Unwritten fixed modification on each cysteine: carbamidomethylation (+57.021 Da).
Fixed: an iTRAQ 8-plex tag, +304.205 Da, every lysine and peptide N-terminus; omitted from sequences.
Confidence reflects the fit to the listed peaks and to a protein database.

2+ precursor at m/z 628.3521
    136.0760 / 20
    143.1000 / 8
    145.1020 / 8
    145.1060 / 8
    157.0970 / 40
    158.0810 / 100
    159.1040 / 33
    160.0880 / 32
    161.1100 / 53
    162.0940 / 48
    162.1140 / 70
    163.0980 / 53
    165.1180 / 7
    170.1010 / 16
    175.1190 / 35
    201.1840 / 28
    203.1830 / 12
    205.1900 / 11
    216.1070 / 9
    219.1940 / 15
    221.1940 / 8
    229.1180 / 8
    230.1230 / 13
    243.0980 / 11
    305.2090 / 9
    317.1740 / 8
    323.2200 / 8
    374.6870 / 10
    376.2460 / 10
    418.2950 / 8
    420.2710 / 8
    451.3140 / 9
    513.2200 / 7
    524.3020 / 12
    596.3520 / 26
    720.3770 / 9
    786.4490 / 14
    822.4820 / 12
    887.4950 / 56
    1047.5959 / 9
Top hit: TGSSM[Oxidation]IAIR
Estimated probability: 0.60
Next best: nothing close
Measured neutral mass: 1254.690 Da
Fragment assignments: {"175.1190": "y1", "596.3520": "precursor-CH4SO^2+", "786.4490": "y8-CH4SO"}

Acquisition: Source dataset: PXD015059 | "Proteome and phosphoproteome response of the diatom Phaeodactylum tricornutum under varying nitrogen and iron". The material is from Phaeodactylum tricornutum. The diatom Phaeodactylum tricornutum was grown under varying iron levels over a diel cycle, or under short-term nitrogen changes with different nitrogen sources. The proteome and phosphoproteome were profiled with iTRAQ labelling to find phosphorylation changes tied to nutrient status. Sample details: material: cells. Digestion enzyme: trypsin. The data come from LTQ Orbitrap Velos.